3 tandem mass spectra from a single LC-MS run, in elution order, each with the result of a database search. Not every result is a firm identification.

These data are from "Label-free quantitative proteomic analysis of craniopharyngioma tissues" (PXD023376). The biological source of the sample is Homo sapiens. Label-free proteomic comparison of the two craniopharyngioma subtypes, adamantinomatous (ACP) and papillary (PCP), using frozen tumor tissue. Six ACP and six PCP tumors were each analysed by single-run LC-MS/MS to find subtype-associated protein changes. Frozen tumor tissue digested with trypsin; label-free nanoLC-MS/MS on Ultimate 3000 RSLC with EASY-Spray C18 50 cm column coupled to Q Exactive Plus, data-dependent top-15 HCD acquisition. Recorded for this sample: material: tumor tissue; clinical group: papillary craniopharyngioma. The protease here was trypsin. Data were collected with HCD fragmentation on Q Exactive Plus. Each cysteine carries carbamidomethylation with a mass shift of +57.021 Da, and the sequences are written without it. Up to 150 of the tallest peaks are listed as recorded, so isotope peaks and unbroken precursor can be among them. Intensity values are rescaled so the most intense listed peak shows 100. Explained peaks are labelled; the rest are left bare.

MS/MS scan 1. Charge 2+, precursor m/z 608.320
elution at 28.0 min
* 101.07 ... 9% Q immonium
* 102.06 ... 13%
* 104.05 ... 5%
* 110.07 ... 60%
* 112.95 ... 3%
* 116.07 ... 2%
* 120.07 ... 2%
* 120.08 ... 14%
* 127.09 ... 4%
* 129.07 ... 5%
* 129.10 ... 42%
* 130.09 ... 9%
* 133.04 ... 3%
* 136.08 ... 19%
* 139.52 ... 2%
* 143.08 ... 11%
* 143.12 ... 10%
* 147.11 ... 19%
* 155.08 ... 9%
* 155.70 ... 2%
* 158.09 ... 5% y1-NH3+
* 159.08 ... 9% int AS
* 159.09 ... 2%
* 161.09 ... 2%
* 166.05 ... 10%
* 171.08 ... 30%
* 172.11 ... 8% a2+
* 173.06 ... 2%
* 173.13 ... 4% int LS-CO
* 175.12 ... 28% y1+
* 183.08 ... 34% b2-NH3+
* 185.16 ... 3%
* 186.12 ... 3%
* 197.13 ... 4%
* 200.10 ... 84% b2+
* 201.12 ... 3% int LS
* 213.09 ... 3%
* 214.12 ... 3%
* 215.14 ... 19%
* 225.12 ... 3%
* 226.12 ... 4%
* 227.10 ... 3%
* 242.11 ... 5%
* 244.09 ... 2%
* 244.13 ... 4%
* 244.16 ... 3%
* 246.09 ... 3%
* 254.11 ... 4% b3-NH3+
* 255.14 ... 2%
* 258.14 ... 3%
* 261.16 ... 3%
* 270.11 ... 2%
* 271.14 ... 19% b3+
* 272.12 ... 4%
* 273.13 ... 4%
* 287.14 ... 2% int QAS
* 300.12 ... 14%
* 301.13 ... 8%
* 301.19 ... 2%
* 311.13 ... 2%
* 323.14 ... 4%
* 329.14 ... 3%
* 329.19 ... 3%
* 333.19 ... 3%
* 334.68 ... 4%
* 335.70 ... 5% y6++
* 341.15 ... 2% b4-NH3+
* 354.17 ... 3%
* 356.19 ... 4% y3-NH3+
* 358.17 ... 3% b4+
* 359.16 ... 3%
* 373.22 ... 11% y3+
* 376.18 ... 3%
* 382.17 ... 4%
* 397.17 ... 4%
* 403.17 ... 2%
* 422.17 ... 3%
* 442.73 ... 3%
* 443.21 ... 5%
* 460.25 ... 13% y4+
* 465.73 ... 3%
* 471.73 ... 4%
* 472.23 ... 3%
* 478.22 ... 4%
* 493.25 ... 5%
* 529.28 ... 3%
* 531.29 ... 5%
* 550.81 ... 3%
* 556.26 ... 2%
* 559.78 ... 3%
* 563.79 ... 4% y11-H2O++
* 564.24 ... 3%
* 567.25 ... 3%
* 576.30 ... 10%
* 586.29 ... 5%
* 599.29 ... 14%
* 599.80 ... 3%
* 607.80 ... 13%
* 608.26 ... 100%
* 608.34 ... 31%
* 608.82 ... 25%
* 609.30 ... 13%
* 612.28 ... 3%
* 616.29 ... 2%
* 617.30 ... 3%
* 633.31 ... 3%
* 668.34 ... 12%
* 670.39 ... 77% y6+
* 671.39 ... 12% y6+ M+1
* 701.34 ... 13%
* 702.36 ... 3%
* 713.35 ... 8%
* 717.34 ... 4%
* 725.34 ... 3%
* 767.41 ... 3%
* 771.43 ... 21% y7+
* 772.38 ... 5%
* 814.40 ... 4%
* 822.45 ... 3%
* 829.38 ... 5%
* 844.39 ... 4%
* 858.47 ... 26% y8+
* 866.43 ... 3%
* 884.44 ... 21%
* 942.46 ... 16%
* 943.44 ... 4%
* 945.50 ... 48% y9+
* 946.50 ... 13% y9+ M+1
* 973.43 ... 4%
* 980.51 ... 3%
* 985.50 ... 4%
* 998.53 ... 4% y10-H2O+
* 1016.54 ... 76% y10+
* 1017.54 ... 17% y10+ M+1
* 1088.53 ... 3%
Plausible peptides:
#1 AQASSTPLSPTR 99%
Calculated monoisotopic mass: 1214.6255 Da

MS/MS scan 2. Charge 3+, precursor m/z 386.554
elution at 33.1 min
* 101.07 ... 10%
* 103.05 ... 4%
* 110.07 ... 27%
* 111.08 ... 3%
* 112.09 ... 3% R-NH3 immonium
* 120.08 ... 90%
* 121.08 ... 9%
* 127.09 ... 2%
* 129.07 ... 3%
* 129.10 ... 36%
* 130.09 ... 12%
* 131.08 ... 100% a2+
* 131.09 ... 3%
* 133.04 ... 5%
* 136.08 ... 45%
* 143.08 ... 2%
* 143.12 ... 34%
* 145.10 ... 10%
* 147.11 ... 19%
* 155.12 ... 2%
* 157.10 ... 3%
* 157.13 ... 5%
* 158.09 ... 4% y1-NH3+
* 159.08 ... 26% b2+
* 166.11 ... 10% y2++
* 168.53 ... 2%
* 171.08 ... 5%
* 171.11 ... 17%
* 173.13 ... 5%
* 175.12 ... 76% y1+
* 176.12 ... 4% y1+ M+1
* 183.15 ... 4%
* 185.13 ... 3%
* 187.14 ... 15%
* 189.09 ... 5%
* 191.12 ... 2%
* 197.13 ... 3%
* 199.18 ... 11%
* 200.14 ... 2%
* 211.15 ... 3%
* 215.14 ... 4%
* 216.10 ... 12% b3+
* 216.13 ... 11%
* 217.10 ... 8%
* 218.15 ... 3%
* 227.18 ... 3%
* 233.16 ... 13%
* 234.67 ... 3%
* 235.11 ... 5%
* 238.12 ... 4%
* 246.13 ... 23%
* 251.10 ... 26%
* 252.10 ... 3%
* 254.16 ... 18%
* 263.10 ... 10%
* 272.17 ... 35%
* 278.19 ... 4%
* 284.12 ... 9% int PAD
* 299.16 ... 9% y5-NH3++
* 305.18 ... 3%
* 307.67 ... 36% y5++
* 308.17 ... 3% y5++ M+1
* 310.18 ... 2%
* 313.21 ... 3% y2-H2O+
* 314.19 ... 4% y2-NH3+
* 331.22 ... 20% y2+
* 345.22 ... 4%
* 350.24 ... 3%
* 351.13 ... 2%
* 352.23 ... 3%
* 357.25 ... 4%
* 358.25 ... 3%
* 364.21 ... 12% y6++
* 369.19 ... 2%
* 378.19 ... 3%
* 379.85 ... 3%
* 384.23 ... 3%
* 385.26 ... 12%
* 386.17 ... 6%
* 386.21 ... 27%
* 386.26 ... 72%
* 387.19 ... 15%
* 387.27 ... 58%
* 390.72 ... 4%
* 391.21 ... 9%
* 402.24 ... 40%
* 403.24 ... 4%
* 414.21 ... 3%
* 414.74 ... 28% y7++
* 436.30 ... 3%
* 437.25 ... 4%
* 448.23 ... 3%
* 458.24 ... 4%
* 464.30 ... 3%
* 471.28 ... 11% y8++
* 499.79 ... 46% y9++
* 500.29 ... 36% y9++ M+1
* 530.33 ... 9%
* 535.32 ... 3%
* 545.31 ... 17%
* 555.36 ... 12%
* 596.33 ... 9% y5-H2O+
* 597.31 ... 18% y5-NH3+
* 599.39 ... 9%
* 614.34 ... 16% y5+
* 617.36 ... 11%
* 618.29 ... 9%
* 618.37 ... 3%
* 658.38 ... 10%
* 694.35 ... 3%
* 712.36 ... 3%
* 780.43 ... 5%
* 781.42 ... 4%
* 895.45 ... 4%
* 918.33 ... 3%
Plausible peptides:
#1 SAGITLPADRR as its M+1 isotope 99%
Calculated monoisotopic mass: 1155.6360 Da

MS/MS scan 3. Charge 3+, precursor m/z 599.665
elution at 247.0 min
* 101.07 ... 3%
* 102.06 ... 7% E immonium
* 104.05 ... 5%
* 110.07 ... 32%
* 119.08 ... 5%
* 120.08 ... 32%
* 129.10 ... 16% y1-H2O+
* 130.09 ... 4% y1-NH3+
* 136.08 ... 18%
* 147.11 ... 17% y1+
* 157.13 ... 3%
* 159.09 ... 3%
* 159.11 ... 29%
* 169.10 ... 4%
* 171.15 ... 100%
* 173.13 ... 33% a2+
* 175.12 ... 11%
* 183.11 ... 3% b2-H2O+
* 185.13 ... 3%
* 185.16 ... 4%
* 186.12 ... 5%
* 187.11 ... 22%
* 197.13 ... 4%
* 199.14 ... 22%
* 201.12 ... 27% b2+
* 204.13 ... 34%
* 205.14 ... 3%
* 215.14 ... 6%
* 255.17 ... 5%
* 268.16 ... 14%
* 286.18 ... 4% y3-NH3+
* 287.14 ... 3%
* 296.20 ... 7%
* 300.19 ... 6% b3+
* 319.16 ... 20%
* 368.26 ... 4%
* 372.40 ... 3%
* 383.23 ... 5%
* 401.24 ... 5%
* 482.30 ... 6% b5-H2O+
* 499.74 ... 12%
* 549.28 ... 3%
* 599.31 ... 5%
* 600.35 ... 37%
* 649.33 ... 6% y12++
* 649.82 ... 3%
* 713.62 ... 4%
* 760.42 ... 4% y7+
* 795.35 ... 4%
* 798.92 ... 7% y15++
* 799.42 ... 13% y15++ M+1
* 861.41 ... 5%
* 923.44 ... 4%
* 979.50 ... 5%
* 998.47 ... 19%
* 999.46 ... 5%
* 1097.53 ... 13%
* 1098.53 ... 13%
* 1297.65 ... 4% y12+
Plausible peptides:
#1 LSVISVEDPPQ(deam)RTAGVK 50%